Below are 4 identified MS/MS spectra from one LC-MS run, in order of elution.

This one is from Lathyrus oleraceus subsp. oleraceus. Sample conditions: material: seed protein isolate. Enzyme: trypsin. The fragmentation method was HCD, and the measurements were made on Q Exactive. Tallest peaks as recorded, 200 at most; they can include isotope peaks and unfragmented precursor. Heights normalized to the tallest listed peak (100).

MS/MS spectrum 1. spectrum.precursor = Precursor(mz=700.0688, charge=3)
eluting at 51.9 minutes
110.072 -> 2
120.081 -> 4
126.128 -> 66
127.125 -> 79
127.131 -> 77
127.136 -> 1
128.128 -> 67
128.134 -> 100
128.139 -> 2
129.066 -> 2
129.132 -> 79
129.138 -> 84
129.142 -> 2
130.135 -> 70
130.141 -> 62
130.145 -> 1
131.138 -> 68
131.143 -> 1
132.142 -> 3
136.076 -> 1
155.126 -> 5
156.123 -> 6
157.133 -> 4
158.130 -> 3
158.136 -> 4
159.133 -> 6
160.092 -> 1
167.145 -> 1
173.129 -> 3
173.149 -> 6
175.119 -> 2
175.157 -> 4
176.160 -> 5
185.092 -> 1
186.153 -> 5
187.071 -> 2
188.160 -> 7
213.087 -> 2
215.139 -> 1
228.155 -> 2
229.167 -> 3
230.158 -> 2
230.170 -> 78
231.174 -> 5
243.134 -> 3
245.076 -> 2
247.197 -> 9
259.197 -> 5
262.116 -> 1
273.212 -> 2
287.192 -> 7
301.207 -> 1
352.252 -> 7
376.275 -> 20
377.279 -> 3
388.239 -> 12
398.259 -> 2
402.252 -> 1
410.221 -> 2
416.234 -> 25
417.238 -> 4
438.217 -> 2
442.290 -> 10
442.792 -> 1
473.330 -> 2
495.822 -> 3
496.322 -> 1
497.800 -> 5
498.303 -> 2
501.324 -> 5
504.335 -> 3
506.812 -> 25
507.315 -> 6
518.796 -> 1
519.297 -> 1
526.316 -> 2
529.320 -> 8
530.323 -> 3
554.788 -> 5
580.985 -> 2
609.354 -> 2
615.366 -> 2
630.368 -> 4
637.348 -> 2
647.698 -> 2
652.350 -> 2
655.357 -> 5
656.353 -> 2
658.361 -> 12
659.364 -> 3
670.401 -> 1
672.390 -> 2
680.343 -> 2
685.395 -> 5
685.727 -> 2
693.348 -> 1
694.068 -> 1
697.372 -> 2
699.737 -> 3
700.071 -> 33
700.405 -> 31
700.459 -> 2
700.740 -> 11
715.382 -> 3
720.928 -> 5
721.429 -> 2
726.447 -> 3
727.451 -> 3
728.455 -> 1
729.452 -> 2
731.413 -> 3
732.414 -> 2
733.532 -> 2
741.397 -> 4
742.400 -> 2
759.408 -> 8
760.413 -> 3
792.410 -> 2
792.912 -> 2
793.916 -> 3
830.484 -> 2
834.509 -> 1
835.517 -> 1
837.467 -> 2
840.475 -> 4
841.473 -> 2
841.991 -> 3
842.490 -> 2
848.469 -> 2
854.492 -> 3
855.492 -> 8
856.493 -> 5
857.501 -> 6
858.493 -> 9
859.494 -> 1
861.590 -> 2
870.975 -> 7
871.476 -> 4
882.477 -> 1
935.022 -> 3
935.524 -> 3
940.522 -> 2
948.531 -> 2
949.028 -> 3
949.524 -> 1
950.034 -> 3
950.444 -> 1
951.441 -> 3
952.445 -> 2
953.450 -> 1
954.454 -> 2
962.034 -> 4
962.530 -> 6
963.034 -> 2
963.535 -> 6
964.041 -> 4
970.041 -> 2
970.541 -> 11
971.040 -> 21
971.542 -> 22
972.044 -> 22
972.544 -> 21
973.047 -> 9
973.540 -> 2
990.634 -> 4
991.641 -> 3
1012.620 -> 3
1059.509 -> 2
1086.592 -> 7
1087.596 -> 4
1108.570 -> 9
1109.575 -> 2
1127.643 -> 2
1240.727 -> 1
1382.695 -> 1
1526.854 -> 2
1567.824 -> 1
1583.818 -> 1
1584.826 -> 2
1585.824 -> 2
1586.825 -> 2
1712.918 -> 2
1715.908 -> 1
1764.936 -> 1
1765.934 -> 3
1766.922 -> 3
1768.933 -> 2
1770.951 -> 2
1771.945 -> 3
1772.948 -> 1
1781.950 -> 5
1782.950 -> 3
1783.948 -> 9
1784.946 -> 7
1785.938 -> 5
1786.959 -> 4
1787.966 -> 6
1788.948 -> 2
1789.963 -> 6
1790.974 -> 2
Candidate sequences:
1. [TMT6plex]-GELETVLDEQK[TMT6plex]K[TMT6plex] and a sodium ion in place of a proton (+21.982 Da), position not fixed by the fragments (confidence 90%)
From protein: p54 protein (p54, O49927)
Peak labels: [(126.128, "reporter"), (127.125, "reporter"), (127.131, "reporter"), (127.136, "reporter"), (128.128, "reporter"), (128.134, "reporter"), (128.139, "reporter"), (129.132, "reporter"), (129.138, "reporter"), (129.142, "reporter"), (130.135, "reporter"), (130.141, "reporter"), (130.145, "reporter"), (131.138, "reporter"), (131.143, "reporter"), (132.142, "reporter M+1"), (230.170, "cleaved tag"), (231.174, "cleaved tag M+1"), (259.197, "a1+"), (287.192, "b1+"), (376.275, "y1+"), (377.279, "y1+ M+1"), (388.239, "a2+"), (416.234, "b2+"), (417.238, "b2+ M+1"), (495.822, "y4++"), (496.322, "y4++ M+1"), (501.324, "a3+"), (529.320, "b3+"), (530.323, "b3+ M+1"), (615.366, "int(EQK[TMT6plex])"), (630.368, "a4+"), (658.361, "b4+"), (659.364, "b4+ M+1"), (670.401, "y7++"), (694.068, "p-H2O+++"), (700.071, "p+++"), (700.405, "p+++ M+1"), (700.740, "p+++ M+2"), (720.928, "y8++"), (721.429, "y8++ M+1"), (731.413, "a5+"), (732.414, "a5+ M+1"), (733.532, "y2+"), (741.397, "b5-H2O+"), (742.400, "b5-H2O+ M+1"), (759.408, "b5+"), (760.413, "b5+ M+1"), (841.991, "y10++"), (842.490, "y10++ M+1"), (861.590, "y3+"), (990.634, "y4+"), (991.641, "y4+ M+1"), (1108.570, "b8+"), (1109.575, "b8+ M+1"), (1127.643, "y5+"), (1240.727, "y6+")]

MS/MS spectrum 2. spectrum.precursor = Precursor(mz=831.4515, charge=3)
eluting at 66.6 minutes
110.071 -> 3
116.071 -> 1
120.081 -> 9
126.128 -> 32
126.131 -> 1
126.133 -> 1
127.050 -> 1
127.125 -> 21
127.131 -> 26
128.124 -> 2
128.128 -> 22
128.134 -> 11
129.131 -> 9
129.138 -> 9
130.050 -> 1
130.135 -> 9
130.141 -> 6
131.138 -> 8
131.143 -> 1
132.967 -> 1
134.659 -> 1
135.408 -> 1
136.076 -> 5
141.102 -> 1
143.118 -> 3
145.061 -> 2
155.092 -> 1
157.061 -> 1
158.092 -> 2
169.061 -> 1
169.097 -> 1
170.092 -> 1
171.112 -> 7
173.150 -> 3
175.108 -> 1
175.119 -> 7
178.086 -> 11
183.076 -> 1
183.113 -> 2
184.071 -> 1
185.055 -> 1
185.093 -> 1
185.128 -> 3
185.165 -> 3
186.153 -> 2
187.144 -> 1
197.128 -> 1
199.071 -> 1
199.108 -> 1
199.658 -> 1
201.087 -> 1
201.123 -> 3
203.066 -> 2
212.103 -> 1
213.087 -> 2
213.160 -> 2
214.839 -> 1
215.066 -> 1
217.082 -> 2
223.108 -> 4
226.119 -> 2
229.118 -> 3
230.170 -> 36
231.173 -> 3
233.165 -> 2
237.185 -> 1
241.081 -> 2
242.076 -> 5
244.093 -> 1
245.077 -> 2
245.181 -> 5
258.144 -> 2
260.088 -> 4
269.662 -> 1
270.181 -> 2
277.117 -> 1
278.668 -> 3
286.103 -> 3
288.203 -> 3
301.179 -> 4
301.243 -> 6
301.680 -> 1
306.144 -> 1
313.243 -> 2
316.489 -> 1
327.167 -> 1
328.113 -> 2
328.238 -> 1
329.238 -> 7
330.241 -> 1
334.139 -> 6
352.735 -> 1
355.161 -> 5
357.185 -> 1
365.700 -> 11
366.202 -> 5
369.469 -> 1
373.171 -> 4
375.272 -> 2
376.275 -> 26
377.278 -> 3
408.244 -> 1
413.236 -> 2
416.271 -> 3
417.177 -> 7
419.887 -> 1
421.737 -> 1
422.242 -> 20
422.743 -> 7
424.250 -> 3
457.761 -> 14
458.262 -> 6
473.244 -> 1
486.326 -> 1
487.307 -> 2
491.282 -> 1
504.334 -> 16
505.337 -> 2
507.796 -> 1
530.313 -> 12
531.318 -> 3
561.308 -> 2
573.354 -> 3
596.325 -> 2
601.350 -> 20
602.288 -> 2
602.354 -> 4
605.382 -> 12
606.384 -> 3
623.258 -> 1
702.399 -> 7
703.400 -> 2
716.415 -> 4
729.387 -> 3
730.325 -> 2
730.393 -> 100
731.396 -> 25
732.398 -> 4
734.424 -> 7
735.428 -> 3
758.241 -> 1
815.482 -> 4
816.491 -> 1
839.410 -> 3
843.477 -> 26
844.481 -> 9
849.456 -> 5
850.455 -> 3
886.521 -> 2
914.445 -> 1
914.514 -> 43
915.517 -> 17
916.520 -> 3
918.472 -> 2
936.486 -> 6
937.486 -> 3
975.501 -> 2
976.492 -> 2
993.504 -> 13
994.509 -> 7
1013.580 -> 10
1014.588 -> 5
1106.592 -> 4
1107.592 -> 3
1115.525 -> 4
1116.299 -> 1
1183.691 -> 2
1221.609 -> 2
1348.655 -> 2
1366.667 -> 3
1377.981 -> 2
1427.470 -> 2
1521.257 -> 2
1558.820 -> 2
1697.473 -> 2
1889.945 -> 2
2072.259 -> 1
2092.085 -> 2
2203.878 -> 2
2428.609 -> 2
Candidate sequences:
1. [TMT6plex]-VSNAEIAVLGSDLGSDETQK[TMT6plex] via the M+1 peak (confidence 99%)
Modifications: a TMT 6/10/11-plex tag on the N-terminus and a TMT 6/10/11-plex tag on K20 | Share of listed intensity explained: 74% | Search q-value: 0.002
Peak labels: [(126.128, "reporter"), (126.131, "reporter"), (126.133, "reporter"), (127.050, "int(GS-H2O)"), (127.125, "reporter"), (127.131, "reporter"), (128.124, "reporter"), (128.128, "reporter"), (128.134, "reporter"), (129.131, "reporter"), (129.138, "reporter"), (130.135, "reporter"), (130.141, "reporter"), (131.138, "reporter"), (131.143, "reporter"), (143.118, "int(AV-CO)"), (145.061, "int(GS)"), (171.112, "int(AV)"), (183.076, "int(AE-H2O)"), (185.055, "int(SD-H2O)"), (185.128, "int(IA)"), (185.165, "int(VL-CO)"), (201.087, "int(AE)"), (201.123, "int(DL-CO)"), (203.066, "int(SD)"), (213.160, "int(VL)"), (217.082, "int(DE-CO)"), (229.118, "int(DL)"), (230.170, "cleaved tag"), (231.173, "cleaved tag M+1"), (242.076, "int(GSD-H2O)"), (245.077, "int(DE)"), (258.144, "int(LGS)"), (260.088, "int(GSD)"), (270.181, "int(VLG)"), (301.243, "a1+"), (329.238, "b1+"), (330.241, "b1+ M+1"), (373.171, "int(LGSD)"), (376.275, "y1+"), (377.278, "y1+ M+1"), (413.236, "int(EIAV)"), (416.271, "b2+"), (486.326, "y2-H2O+"), (487.307, "y2-NH3+"), (504.334, "y2+"), (505.337, "y2+ M+1"), (530.313, "b3+"), (531.318, "b3+ M+1"), (573.354, "a4+"), (601.350, "b4+"), (602.354, "b4+ M+1"), (605.382, "y3+"), (606.384, "y3+ M+1"), (702.399, "a5+"), (703.400, "a5+ M+1"), (716.415, "y4-H2O+"), (730.393, "b5+"), (731.396, "b5+ M+1"), (732.398, "b5+ M+2"), (734.424, "y4+"), (735.428, "y4+ M+1"), (815.482, "a6+"), (816.491, "a6+ M+1"), (843.477, "b6+"), (844.481, "b6+ M+1"), (849.456, "y5+"), (850.455, "y5+ M+1"), (886.521, "a7+"), (914.514, "b7+"), (915.517, "b7+ M+1"), (916.520, "b7+ M+2"), (918.472, "y6-H2O+"), (936.486, "y6+"), (937.486, "y6+ M+1"), (975.501, "y7-H2O+"), (993.504, "y7+"), (994.509, "y7+ M+1"), (1013.580, "b8+"), (1014.588, "b8+ M+1"), (1106.592, "y8+"), (1107.592, "y8+ M+1"), (1183.691, "b10+"), (1221.609, "y9+")]

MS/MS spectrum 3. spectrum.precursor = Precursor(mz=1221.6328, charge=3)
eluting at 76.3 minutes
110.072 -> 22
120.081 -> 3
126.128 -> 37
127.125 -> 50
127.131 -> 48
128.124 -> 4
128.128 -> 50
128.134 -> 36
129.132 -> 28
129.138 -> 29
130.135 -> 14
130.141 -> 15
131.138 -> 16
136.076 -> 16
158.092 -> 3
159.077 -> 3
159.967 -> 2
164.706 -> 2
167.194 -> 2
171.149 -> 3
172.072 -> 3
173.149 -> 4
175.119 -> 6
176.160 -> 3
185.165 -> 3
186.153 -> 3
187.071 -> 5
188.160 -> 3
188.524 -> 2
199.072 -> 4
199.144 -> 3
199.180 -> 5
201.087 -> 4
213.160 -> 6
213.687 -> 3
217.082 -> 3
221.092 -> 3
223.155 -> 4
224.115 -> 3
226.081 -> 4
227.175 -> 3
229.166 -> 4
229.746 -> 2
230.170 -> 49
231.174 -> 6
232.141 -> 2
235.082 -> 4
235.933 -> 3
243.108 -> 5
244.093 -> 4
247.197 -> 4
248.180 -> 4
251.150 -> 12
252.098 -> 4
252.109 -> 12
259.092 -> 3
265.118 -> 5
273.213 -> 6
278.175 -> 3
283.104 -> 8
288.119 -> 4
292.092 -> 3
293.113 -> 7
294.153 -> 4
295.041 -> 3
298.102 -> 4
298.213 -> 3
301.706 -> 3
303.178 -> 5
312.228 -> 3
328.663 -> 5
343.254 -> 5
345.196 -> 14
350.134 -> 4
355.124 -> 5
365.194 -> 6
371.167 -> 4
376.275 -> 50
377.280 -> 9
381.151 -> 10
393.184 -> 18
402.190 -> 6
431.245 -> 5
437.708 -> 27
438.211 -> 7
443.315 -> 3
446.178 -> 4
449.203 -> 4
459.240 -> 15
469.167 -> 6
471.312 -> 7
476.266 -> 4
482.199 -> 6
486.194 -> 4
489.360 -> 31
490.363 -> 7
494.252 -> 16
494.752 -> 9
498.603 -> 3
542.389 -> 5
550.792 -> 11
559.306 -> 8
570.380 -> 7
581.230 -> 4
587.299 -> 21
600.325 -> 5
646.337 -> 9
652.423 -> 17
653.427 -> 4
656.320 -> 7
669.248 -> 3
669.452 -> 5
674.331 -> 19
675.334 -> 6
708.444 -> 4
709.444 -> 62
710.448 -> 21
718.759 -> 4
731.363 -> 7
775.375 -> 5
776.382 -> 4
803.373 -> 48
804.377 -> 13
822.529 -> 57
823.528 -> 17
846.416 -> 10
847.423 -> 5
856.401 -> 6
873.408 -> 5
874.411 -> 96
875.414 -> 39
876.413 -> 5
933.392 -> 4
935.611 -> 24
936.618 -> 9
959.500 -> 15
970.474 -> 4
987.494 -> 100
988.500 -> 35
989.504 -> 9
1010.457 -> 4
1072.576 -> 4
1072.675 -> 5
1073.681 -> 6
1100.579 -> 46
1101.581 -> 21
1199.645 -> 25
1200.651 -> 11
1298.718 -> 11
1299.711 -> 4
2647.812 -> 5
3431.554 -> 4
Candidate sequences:
1. [TMT6plex]-DNQSEALIVVYEGEGNQAAEENHLLGYLK[TMT6plex] via the M+1 peak (confidence 95%)
Modifications: a TMT 6/10/11-plex tag on the N-terminus and a TMT 6/10/11-plex tag on K29 | Share of listed intensity explained: 83% | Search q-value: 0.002 | From protein: Uncharacterized protein (KIW84_021645, A0A9D4Y8S3)
Peak labels: [(110.072, "H immonium"), (126.128, "reporter"), (127.125, "reporter"), (127.131, "reporter"), (128.124, "reporter"), (128.128, "reporter"), (128.134, "reporter"), (129.132, "reporter"), (129.138, "reporter"), (130.135, "reporter"), (130.141, "reporter"), (131.138, "reporter"), (136.076, "Y immonium"), (159.077, "int(EG-CO)"), (171.149, "int(VV-CO)"), (172.072, "int(GN)"), (185.165, "int(IV-CO)"), (187.071, "int(EG)"), (199.072, "int(SE-H2O)"), (199.144, "int(VV)"), (199.180, "int(LI-CO)"), (201.087, "int(EA)"), (213.160, "int(IV)"), (217.082, "int(SE)"), (221.092, "int(GY)"), (223.155, "int(HL-CO)"), (224.115, "int(NH-CO)"), (226.081, "int(EN-H2O)"), (227.175, "int(LI)"), (230.170, "cleaved tag"), (231.174, "cleaved tag M+1"), (243.108, "int(NQ)"), (244.093, "int(EN)"), (251.150, "int(HL)"), (252.109, "int(NH)"), (259.092, "int(EE)"), (265.118, "int(YE-CO)"), (288.119, "int(SEA)"), (293.113, "int(YE)"), (298.213, "int(ALI)"), (312.228, "int(IVV)"), (345.196, "b1+"), (350.134, "int(YEG)"), (365.194, "int(NHL)"), (371.167, "int(GNQA)"), (376.275, "y1+"), (377.280, "y1+ M+1"), (381.151, "int(ENH)"), (431.245, "a2+"), (449.203, "int(VYEG)"), (459.240, "b2+"), (489.360, "y2+"), (490.363, "y2+ M+1"), (559.306, "a3+"), (587.299, "b3+"), (646.337, "a4+"), (652.423, "y3+"), (653.427, "y3+ M+1"), (656.320, "b4-H2O+"), (674.331, "b4+"), (675.334, "b4+ M+1"), (709.444, "y4+"), (710.448, "y4+ M+1"), (775.375, "a5+"), (776.382, "a5+ M+1"), (803.373, "b5+"), (804.377, "b5+ M+1"), (822.529, "y5+"), (823.528, "y5+ M+1"), (846.416, "a6+"), (847.423, "a6+ M+1"), (856.401, "b6-H2O+"), (874.411, "b6+"), (875.414, "b6+ M+1"), (876.413, "b6+ M+2"), (935.611, "y6+"), (936.618, "y6+ M+1"), (959.500, "a7+"), (970.474, "b7-NH3+"), (987.494, "b7+"), (988.500, "b7+ M+1"), (989.504, "b7+ M+2"), (1072.576, "a8+"), (1072.675, "y7+"), (1073.681, "y7+ M+1"), (1100.579, "b8+"), (1101.581, "b8+ M+1"), (1199.645, "b9+"), (1200.651, "b9+ M+1"), (1298.718, "b10+"), (1299.711, "b10+ M+1")]

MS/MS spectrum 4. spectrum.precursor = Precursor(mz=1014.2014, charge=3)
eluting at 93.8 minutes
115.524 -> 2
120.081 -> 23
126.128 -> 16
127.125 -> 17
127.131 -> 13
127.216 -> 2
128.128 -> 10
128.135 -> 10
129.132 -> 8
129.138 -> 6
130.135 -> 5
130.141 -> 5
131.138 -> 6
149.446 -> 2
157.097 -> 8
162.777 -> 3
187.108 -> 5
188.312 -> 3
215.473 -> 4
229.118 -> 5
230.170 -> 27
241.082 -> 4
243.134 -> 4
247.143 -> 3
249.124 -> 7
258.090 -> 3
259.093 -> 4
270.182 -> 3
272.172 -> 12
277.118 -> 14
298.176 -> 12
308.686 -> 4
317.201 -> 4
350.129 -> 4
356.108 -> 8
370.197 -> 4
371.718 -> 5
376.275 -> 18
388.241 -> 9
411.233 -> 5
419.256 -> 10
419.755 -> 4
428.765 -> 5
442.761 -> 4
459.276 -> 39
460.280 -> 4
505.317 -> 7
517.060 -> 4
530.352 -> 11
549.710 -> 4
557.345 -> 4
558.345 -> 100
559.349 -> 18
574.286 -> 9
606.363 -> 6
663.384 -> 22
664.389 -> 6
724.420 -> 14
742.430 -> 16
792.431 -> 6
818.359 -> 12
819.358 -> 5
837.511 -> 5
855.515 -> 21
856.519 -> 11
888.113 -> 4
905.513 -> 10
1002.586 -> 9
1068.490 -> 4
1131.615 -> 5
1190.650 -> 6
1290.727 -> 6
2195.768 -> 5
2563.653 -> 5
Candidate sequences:
1. [TMT6plex]-SAAVPSLFEEDVEFVGVELEGTEK[TMT6plex] via the M+1 peak (confidence 99%)
Modifications: a TMT 6/10/11-plex tag on the N-terminus and a TMT 6/10/11-plex tag on K24 | Share of listed intensity explained: 79% | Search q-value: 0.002 | From protein: SIT4 phosphatase-associated family protein (KIW84_057722, A0A9D4X3W2)
Peak labels: [(120.081, "F immonium"), (126.128, "reporter"), (127.125, "reporter"), (127.131, "reporter"), (128.128, "reporter"), (128.135, "reporter"), (129.132, "reporter"), (129.138, "reporter"), (130.135, "reporter"), (130.141, "reporter"), (131.138, "reporter"), (157.097, "int(VG)"), (229.118, "int(VE)"), (230.170, "cleaved tag"), (241.082, "int(EE-H2O)"), (243.134, "int(EL)"), (247.143, "int(FV)"), (249.124, "int(FE-CO)"), (259.093, "int(EE)"), (277.118, "int(FE)"), (298.176, "int(PSL)"), (317.201, "b1+"), (376.275, "y1+"), (388.241, "b2+"), (459.276, "b3+"), (460.280, "b3+ M+1"), (505.317, "y2+"), (530.352, "a4+"), (558.345, "b4+"), (559.349, "b4+ M+1"), (574.286, "int(PSLFE)"), (606.363, "y3+"), (663.384, "y4+"), (664.389, "y4+ M+1"), (724.420, "b6-H2O+"), (742.430, "b6+"), (792.431, "y5+"), (837.511, "b7-H2O+"), (855.515, "b7+"), (856.519, "b7+ M+1"), (905.513, "y6+"), (1002.586, "b8+"), (1131.615, "b9+"), (1190.650, "y9+")]